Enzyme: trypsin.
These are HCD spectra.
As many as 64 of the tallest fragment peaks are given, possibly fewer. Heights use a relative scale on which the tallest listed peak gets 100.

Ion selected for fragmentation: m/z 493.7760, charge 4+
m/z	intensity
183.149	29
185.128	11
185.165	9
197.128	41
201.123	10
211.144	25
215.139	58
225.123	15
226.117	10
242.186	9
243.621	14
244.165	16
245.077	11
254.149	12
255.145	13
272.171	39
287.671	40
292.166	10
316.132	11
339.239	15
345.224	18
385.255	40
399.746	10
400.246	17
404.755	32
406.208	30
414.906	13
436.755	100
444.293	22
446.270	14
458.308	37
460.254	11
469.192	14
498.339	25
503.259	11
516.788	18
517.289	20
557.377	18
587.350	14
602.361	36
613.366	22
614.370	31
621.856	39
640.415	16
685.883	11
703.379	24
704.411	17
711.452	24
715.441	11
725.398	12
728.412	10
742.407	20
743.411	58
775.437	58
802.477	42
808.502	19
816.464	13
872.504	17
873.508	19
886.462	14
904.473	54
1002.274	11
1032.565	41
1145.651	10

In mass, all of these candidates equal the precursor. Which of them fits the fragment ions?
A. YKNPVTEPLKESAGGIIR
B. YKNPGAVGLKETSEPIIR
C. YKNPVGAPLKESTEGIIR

Select C (YKNPVGAPLKESTEGIIR).

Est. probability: 0.99
Peak annotations:
226.117: int(GAP)
243.621: b4-NH3^2
254.149: int(PVG)
292.166: b2
339.239: int(PLK)
406.208: b3
414.906: y11^3
458.308: y4
503.259: b4
516.788: y9^2
517.289: y9^2 isotope
587.350: y5
621.856: y11^2
685.883: y13^2
775.437: y7
886.462: y8-H2O
904.473: y8
1032.565: y9
1145.651: y10
Another precursor seems to contribute: ELEDILPR, charge 2, m/z 492.77; its peaks: y2 272.171, y3 385.255, y4 498.339, y5 613.366, y6 742.407